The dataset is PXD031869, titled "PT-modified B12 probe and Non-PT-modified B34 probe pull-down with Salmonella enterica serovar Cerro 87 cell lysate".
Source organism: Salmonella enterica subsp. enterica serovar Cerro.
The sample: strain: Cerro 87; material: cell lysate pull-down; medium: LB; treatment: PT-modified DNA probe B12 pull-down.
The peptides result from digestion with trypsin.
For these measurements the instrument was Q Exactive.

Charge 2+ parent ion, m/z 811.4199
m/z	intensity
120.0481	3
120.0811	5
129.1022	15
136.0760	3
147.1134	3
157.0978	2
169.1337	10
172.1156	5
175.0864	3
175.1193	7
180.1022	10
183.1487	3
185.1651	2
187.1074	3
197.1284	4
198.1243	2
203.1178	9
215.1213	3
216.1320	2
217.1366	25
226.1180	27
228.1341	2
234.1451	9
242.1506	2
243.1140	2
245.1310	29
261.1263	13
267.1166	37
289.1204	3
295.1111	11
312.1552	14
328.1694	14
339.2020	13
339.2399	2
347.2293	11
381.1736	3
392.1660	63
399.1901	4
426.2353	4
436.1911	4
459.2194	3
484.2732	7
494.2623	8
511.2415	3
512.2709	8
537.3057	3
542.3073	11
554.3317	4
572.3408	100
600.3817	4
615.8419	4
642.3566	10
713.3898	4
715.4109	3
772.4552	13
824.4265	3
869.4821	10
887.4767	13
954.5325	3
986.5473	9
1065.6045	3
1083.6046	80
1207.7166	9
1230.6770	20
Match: M(+15.99)LMFPVDSLPQLSK (55%) or MLM(+15.99)FPVDSLPQLSK (45%)
Peak annotations (top candidate):
120.0481 → a1
120.0811 → immonium F
129.1022 → y1-H2O
147.1134 → y1
197.1284 → b2-CH4SO
198.1243 → PQ-CO internal
216.1320 → y2-H2O
217.1366 → LM-CO internal
226.1180 → PQ internal
234.1451 → y2
242.1506 → QL internal
243.1140 → b2-H2O
245.1310 → LM internal
261.1263 → b2
312.1552 → PVD internal
328.1694 → b3-CH4SO
339.2020 → LPQ internal
347.2293 → y3
392.1660 → b3
399.1901 → PVDS internal
426.2353 → SLPQ internal
512.2709 → PVDSL internal
542.3073 → y10²⁺
554.3317 → y5-H2O
572.3408 → y5
615.8419 → y11²⁺
772.4552 → y7
869.4821 → y8-H2O
887.4767 → y8
986.5473 → y9
1065.6045 → y10-H2O
1083.6046 → y10
1230.6770 → y11